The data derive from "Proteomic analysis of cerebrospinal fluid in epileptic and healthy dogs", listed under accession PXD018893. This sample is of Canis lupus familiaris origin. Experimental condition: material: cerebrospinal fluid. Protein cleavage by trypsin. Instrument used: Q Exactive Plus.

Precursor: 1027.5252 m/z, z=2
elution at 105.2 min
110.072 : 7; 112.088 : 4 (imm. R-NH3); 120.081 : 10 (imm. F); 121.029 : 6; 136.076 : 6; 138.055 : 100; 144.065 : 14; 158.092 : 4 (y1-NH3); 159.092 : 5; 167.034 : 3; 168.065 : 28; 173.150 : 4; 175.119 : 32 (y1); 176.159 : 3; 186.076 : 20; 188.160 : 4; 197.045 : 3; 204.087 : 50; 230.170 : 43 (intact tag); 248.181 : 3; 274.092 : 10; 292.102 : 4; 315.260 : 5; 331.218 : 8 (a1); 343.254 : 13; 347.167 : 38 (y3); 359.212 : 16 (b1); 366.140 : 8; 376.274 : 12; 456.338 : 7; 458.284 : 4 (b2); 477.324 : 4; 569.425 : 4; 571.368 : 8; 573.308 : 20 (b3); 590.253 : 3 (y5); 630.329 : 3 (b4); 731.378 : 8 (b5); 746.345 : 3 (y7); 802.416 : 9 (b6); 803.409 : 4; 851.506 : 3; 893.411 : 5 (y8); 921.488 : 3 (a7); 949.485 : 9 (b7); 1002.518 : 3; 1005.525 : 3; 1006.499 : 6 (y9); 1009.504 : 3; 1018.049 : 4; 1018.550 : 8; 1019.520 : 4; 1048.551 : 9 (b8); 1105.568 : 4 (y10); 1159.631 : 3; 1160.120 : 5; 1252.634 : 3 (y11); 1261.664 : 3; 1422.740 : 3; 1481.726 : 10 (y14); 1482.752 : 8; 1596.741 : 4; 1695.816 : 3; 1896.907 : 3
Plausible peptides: {"(+229.16)-EVDGTAFVIFGVQDGDR": "almost certain, 99%"}
Modified residues: a TMT 6/10/11-plex tag on the N-terminus; Molecular formula: C88[13C]4H141N22[15N]O30; Monoisotopic mass: 2053.0319 Da; Matched intensity: 39%; Backbone bonds with an ion: 13 of 16; Species: Canis lupus